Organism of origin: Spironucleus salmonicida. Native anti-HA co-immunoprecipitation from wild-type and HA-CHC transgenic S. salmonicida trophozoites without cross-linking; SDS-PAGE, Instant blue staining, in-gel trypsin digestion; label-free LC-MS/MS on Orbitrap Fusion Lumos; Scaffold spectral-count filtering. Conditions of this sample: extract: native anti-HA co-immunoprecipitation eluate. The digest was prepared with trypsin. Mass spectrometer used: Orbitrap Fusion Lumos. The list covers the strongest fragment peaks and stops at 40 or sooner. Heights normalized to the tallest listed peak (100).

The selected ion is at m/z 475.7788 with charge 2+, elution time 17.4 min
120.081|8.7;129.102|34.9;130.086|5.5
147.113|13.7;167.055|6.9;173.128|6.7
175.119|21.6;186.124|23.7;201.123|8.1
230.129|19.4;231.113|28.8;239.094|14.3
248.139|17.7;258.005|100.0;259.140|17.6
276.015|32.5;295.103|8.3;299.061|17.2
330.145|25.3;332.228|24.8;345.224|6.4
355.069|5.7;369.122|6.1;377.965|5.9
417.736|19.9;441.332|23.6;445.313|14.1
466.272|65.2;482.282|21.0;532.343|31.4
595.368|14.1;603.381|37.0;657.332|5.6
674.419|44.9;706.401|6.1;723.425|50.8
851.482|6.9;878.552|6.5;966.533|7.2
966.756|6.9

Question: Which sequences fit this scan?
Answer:
  VQQLHGLR - near certain, 99%

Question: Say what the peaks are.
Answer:
175.119  y1 +R
345.224  y3 +GL
482.282  y4 +H
595.368  y5 +L
723.425  y6 +Q
851.482  y7 +Q
706.401  y6-NH3
417.736  y7-NH3(2+)
Further peaks fit a co-eluting peptide: QFAASIGKK (2+, m/z 475.28): y1 147.113, y3 332.228, y4 445.313, y5 532.343, y6 603.381, y7 674.419